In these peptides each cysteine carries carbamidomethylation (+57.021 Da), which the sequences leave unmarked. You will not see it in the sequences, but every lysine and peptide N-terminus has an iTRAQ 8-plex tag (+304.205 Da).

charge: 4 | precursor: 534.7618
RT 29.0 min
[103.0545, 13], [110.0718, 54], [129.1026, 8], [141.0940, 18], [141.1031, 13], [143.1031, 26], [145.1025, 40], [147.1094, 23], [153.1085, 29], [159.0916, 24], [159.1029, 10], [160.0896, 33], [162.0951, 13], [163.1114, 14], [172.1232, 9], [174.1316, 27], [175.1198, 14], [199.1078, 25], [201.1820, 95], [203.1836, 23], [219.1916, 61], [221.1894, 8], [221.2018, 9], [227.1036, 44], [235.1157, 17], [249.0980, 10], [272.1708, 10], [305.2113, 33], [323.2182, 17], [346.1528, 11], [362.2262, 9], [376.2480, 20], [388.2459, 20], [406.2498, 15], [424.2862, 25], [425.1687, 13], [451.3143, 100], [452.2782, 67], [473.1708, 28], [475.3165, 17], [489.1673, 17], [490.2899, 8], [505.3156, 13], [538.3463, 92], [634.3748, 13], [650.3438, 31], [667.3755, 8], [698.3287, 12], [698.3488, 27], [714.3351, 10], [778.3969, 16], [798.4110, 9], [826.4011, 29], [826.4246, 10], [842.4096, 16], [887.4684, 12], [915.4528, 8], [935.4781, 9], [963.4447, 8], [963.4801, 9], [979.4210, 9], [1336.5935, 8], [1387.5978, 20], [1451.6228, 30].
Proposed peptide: FMDQHPEM(ox)DFSK, likely; else FM(ox)DQHPEMDFSK, long shot
The doubt is over which residue is modified.
Measured neutral mass: 2135.018 Da
Fragment matches for the leading candidate: 451.31 -> y1 +K, 538.35 -> y2 +S, 452.28 -> b1 +F, 698.35 -> b3 +MD, 826.40 -> b4 +Q, 963.48 -> b5 +H, 1336.59 -> b8 +PEM(ox), 1451.62 -> b9 +D, 424.29 -> a1, 798.41 -> a4, 110.07 -> imm H, 305.21 -> tag ion

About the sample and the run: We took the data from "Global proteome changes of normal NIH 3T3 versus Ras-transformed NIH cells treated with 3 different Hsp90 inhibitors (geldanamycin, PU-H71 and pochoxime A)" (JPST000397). This sample is of Mus musculus origin. Sample conditions: material: cultured fibroblast cells; time: 24 h treatment; medium: DMEM with 10% fetal bovine serum; mixed in run: normal NIH-3T3 and Ras-transformed NIH-3T3 cells treated with vehicle (DMSO), geldanamycin, PU-H71 or pochoxime A. The digest was prepared with trypsin. Spectrometer: TripleTOF 5600.